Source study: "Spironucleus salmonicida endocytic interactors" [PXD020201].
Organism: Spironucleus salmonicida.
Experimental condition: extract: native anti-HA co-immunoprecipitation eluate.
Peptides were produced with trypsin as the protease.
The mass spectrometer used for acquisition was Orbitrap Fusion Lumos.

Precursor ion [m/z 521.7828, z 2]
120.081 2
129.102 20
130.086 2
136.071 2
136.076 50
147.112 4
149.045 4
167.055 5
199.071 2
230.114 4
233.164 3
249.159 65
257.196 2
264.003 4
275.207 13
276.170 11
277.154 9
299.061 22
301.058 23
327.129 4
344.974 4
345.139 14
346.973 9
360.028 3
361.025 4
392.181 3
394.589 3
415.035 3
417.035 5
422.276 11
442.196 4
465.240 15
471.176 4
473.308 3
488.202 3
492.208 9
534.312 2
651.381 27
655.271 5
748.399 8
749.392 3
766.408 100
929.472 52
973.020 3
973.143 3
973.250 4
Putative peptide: LYDTQFKK
Estimated confidence: 0.99
Also possible: nothing close
Chemical formula: C49H75N11O14 | Precursor mass error: +1.5 ppm | Intensity explained: 76% | Backbone bonds with an ion: 6 of 7 | Measured neutral mass: 1041.551 Da | Order not shown by the fragments: T4-Q5
Peak identities: 120.081: Imm-F; 129.102: y1-H2O+; 130.086: y1-NH3+; 136.076: Imm-Y; 147.112: y1+; 230.114: internal-TQ; 249.159: a2+; 257.196: y2-H2O+; 275.207: y2+; 276.170: internal-FK; 277.154: b2+; 327.129: internal-DTQ-H2O; 345.139: internal-DTQ; 392.181: b3+; 422.276: y3+; 465.240: y7++; 492.208: internal-DTQF; 651.381: y5+; 748.399: y6-H2O+; 766.408: y6+; 929.472: y7+